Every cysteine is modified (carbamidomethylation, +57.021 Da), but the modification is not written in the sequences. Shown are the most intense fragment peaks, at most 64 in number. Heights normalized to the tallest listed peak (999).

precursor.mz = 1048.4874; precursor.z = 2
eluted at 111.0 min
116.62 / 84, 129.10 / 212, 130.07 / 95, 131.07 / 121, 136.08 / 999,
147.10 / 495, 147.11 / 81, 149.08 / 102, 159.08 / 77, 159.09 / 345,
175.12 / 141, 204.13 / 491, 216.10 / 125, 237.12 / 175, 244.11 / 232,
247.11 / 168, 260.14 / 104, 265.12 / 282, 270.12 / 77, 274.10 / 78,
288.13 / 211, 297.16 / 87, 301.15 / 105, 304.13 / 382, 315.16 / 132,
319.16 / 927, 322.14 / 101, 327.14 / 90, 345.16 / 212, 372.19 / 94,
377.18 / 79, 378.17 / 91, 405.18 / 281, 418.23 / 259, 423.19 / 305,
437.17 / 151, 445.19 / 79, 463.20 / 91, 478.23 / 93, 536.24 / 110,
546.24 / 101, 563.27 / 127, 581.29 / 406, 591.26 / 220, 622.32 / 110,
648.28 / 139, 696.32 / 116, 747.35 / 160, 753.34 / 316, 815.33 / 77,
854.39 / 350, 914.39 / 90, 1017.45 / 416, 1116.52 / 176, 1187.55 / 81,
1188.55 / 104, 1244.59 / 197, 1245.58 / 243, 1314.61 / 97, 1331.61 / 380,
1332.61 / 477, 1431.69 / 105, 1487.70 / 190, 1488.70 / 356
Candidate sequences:
1. GTYTWGVSGAVYTGDYVN[Deamidated]GK	99%
Modifications: deamidation on N18 | Molecular formula: C95H134N22O32 | Intensity explained: 79% | Bond coverage: 17 of 19 | From protein: Radial spoke protein 10 (RSP10, Q27YU4) | Organism: Chlamydomonas reinhardtii | Precursor neutral mass: 2094.960 Da
Annotated peaks: 147.11 y(1) | 204.13 y(2) | 319.16 y(3) | 418.23 y(4) | 581.29 y(5) | 696.32 y(6) | 753.34 y(7) | 854.39 y(8) | 1017.45 y(9) | 1116.52 y(10) | 1187.55 y(11) | 1244.59 y(12) | 1331.61 y(13) | 1487.70 y(15) | 159.08 b(2) | 322.14 b(3) | 423.19 b(4) | 129.10 y(1)-H2O | 304.13 b(3)-H2O | 405.18 b(4)-H2O | 591.26 b(5)-H2O | 648.28 b(6)-H2O | 747.35 b(7)-H2O | 216.10 int(SGA) | 237.12 int(TY-CO) | 244.11 int(WG) | 247.11 int(TY-H2O) | 260.14 int(TW-CO) | 265.12 int(TY) | 270.12 int(TW-H2O) | 274.10 int(TGD) | 288.13 int(TW) | 315.16 int(VSGA) | 327.14 int(TWG-H2O) | 345.16 int(TWG) | 378.17 int(DYV) | 437.17 int(YTGD) | 136.08 imm Y | 159.09 imm W | 1188.55 y(11) iso1 | 1245.58 y(12) iso1 | 1332.61 y(13) iso1

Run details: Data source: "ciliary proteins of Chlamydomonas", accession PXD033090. Species sampled: Chlamydomonas reinhardtii. Sample conditions: strain: 21gr (CC-1690, mt+); genotype: wild type; material: cilia. The peptides come from proteins digested with trypsin. Instrument = Q Exactive HF; fragmentation = HCD.